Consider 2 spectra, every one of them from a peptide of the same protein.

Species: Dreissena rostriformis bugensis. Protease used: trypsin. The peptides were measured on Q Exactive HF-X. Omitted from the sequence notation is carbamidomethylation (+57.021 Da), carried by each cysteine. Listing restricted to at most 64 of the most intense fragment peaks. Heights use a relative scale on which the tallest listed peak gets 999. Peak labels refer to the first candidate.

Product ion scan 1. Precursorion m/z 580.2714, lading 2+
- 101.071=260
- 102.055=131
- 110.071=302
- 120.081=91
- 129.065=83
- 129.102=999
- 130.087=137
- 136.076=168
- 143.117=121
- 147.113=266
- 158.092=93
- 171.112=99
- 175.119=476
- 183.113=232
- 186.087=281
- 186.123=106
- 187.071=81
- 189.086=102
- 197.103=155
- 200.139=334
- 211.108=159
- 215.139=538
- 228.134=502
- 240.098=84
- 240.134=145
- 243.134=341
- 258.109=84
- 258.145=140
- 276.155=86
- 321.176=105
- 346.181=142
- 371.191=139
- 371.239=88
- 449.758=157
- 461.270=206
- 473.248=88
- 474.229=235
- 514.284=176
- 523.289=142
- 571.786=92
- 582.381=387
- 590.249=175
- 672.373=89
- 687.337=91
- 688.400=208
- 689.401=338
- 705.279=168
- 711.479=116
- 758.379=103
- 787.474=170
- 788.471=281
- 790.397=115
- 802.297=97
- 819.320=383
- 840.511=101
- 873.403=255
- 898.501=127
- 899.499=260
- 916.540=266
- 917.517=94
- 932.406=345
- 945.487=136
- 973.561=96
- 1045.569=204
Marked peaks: y1 +R = 175.119, y3 +NG = 346.181, y5 +ED = 590.249, y6 +D = 705.279, y7 +N = 819.320, y8 +I = 932.406, b2 +IN = 228.134, y1-NH3 = 158.092, y7-NH3 = 802.297, b2-NH3 = 211.108, a2 = 200.139, imm(E) = 102.055
Proposed sequence: ININDEDNGR (99%)

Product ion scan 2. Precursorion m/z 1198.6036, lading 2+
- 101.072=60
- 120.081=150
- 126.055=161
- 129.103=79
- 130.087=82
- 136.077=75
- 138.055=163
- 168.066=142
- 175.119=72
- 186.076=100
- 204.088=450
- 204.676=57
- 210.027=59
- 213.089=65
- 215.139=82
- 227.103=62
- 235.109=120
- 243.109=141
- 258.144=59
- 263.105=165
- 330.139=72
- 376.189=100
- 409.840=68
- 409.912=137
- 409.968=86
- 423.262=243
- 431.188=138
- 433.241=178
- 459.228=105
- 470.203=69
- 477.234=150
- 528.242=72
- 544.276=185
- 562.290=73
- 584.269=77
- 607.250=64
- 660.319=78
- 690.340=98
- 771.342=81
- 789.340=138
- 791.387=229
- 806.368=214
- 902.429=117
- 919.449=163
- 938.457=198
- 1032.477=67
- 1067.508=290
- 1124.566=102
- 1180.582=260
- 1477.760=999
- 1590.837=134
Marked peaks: y4 = 433.241, y5 +E = 562.290, y6 +Q = 690.340, y7 +T = 791.387, y8 +F = 938.457, y9 +E = 1067.508, y10 +I = 1180.582, y13 +PTV = 1477.760, y14 +L = 1590.837, b2 +N(deam)F = 263.105, b3 +I = 376.189, b4 +T = 477.234, b7 +SNQ = 806.368, b8 +L = 919.449, y1-H2O = 129.103, y1-NH3 = 130.087, y2-NH3 = 258.144, y5-H2O = 544.276, b4-H2O = 459.228, b7-NH3 = 789.340, b8-NH3 = 902.429, a2 = 235.109, internal IT = 215.139, internal NQ = 243.109, internal SNQ = 330.139, internal TSNQ = 431.188, imm(Q) = 101.072, imm(F) = 120.081
Proposed sequence: N(deam)FITSNQLPTVIEFTQESAQK (98%)

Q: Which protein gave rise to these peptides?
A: Protein disulfide-isomerase (DPMN_032325, A0A9D4M3R1, Dreissena polymorpha).

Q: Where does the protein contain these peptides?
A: NFITSNQLPTVIEFTQESAQK (224-244), ININDEDNGR (287-296).

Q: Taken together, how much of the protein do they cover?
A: They cover 31 of 505 residues (6%).